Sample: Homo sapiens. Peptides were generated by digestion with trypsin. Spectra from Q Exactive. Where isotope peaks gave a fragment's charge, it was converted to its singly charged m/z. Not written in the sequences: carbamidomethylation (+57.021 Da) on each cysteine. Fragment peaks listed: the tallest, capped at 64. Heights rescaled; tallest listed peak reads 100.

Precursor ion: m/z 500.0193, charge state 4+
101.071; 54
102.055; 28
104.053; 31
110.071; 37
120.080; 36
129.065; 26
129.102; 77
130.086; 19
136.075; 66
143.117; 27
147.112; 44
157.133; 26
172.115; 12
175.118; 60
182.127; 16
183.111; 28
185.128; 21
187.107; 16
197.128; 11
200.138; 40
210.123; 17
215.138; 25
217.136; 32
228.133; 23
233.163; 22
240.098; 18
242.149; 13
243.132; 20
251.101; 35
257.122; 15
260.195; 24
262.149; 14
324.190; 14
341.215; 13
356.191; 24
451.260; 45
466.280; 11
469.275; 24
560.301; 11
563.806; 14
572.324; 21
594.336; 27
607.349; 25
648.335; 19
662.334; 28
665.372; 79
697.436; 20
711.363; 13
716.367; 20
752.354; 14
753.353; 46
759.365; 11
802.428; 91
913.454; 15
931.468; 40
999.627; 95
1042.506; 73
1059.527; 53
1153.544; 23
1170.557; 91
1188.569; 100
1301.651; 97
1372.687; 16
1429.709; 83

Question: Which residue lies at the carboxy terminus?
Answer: Arginine [R].

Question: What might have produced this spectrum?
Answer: QVIAGVGALEQEHAQYKR
ID confidence: secure, 99%
Alternatives: none

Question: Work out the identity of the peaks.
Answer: a1 (101.071), Imm-E (102.055), Imm-H (110.071), internal-AG (129.065), Imm-Y (136.075), internal-IA-CO (157.133), y1 (175.118), internal-IA (185.128), a2 (200.138), b2-H2O (210.123), internal-LE-CO (215.138), b2 (228.133), internal-IAG (242.149), internal-LE (243.132), b3-NH3 (324.190), b3 (341.215), b5-H2O (451.260), b5 (469.275), y4 (594.336), b7-H2O (607.349), y5 (665.372), y6 (802.428), y7-H2O (913.454), y7 (931.468), y8-NH3 (1042.506), y8 (1059.527), y9-H2O (1170.557), y9 (1188.569), y10 (1301.651), y11 (1372.687), y12 (1429.709)

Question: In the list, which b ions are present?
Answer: b2, b3 and b5.

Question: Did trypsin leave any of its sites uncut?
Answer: Cleavage was missed after K17, for a total of 1.

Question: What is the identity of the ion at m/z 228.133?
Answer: The peak at m/z 228.133 is assigned to b2, which represents the first 2 residues (QV), charge 1+.

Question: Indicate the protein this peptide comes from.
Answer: Ras GTPase-activating protein 3 (RASA3, Q14644), residues 782 to 799.